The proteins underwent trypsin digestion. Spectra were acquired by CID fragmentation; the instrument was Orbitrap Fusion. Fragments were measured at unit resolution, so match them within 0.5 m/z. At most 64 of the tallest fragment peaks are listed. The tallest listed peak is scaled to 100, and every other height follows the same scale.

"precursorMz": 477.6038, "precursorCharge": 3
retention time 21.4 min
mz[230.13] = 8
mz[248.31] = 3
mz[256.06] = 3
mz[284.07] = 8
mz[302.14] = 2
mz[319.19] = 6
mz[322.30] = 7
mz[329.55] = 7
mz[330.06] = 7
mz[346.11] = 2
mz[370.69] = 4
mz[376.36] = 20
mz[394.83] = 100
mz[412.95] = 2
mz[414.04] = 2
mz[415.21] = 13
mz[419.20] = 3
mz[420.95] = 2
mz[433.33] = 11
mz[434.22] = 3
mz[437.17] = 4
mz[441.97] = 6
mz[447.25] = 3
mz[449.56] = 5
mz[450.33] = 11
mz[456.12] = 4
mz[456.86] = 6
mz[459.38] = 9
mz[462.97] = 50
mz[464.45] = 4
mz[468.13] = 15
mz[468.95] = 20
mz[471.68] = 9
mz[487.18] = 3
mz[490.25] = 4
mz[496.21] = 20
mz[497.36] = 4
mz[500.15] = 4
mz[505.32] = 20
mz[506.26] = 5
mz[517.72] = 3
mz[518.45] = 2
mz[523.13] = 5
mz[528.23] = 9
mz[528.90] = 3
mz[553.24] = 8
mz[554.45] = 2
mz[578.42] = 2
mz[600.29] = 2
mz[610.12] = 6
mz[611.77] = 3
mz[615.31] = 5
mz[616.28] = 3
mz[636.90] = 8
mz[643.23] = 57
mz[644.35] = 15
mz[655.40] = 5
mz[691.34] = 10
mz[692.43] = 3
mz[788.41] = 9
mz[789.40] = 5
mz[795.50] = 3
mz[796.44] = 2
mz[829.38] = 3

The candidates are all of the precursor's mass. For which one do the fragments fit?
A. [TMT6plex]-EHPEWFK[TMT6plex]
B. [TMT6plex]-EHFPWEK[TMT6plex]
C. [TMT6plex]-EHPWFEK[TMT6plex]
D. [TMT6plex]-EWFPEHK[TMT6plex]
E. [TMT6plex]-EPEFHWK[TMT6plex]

B

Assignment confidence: very likely
Fragment assignments:
ion	m/z
b_4 2+	370.69
y_1	376.36
y_4 2+	394.83
y_5-H2O 2+	459.38
y_5 2+	468.13
p-H2O 3+	471.68
b_2	496.21
b_2 13C	497.36
y_2	505.32
y_2 13C	506.26
a_3	615.31
b_3	643.23
b_3 13C	644.35
y_3	691.34
y_3 13C	692.43
y_4	788.41
y_4 13C	789.40